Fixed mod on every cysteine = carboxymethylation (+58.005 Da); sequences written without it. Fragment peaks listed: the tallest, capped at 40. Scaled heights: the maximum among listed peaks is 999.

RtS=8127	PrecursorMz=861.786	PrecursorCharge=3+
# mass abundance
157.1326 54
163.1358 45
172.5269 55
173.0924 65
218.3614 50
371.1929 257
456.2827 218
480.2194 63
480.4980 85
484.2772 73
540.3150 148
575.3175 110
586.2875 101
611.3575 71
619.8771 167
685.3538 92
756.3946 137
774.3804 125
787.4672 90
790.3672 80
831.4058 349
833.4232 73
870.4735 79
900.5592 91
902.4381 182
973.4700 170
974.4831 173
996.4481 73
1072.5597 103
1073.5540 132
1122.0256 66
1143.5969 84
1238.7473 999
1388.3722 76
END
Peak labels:
ion	m/z
y6	540.3150
y7 +A	611.3575
y8 +M[Dioxidation]	774.3804
y9 +G	831.4058
y10 +A	902.4381
y11 +A	973.4700
y12 +V	1072.5597
y13 +A	1143.5969
b2 +TA	173.0924
b7	586.2875
b8 +V	685.3538
b9 +A	756.3946
y12 M+1	1073.5540
Suggested sequence: TAEAAAAVALGTVATAAAVAAGM[Dioxidation]APAGPAK
Confidence: about even, 40%
Precursor neutral mass: 2582.336 Da

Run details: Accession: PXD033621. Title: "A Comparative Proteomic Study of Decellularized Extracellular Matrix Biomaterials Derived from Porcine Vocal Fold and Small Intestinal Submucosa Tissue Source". The sample was taken from Sus scrofa. The study compares the proteomes of decellularized extracellular matrix (dECM) biomaterials from two porcine tissue sources. Native vocal fold tissue, vocal fold dECM, and a commercial small intestinal submucosa dECM were each analysed in six runs. The sample: material: small intestinal submucosa; treatment: decellularized (commercial). Proteolysis was carried out with trypsin. The instrument was Orbitrap Fusion.